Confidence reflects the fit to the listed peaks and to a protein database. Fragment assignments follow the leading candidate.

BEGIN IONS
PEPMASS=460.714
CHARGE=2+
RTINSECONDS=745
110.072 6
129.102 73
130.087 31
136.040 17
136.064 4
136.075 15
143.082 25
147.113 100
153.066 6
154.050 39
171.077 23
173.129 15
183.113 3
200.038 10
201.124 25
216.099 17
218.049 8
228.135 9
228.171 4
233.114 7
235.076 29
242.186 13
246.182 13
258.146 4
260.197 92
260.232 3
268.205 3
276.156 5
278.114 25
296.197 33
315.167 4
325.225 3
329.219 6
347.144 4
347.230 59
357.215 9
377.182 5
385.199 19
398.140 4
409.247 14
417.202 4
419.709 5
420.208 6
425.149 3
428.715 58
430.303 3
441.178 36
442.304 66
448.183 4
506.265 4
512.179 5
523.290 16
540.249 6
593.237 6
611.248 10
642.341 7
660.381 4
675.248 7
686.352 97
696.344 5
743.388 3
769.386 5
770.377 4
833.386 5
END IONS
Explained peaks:
mz,ion
129.102,y1-H2O
130.087,y1-NH3
136.075,imm(Y)
147.113,y1
171.077,b2-CH4SO
228.171,y2-H2O
235.076,b2
246.182,y2
377.182,internal NYV
385.199,y6-CH4SO²⁺
398.140,b3
409.247,y3
417.202,y6²⁺
425.149,internal M[+15.9949]YN
428.715,parent-CH4SO²⁺
441.178,internal YNY
448.183,b4-CH4SO
506.265,y4-NH3
512.179,b4
523.290,y4
540.249,internal YNYV
611.248,b5-CH4SO
675.248,b5
686.352,y5
769.386,y6-CH4SO
833.386,y6
Match: SM[+15.9949]YNYVK (0.99)
Modified residues: oxidation on M2
Formula: C41H61N9O13S
Share of listed intensity explained: 51%
Bond coverage: 6 of 6
From protein: Large ribosomal subunit protein eL15 (rpl15e, P61370)
Location: 2-8
Organism: Methanococcus maripaludis
Precursor neutral mass: 919.413 Da

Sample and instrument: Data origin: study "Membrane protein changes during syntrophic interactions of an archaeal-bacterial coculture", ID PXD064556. Species listed for the study: Nitratidesulfovibrio vulgaris str. Hildenborough and Methanococcus maripaludis S2. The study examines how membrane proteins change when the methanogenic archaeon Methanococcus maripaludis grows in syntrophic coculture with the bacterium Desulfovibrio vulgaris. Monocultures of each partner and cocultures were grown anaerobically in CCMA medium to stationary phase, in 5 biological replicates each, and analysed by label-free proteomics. Digestion enzyme: trypsin. Instrument: Orbitrap Exploris 480; fragmentation: HCD.